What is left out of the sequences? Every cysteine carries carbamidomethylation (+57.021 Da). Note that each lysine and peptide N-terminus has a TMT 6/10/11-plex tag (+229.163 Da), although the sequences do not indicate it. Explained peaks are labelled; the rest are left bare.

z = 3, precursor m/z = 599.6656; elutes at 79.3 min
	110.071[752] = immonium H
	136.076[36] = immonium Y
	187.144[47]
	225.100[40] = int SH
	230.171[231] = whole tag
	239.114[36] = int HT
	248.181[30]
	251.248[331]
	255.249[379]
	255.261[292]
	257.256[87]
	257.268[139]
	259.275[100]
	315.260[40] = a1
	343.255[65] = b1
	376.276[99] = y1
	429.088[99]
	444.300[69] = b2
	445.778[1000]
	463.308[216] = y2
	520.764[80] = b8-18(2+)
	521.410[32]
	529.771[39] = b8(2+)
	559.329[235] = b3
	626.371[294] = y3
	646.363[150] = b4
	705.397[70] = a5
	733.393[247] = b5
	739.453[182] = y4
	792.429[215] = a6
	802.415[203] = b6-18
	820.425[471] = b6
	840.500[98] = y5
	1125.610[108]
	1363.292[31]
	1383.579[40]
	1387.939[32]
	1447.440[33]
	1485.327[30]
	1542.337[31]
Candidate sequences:
1. ITDSSSHTLYSK (99%)
Modifications: only the fixed ones
Monoisotopic mass: 1795.9722 Da
Error: +1.6 ppm
Share of listed intensity explained: 58%
Cleavages seen: 11 of 11
Precursor neutral mass: 1795.975 Da

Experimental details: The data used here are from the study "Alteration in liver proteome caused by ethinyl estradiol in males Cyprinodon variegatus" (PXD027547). Organism(s): Cyprinodon variegatus. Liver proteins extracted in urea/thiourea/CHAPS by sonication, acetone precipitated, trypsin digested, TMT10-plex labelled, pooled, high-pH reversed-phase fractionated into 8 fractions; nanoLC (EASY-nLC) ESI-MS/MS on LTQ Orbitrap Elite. Sample conditions: run type: fraction series; material: liver; sex: male; TMT mix: 5 ethinyl estradiol 100 ng/L pools and 5 solvent control (DMSO) pools; time: 7 days exposure. Proteins were digested with trypsin. The experiment used LTQ Orbitrap Elite as its mass spectrometer.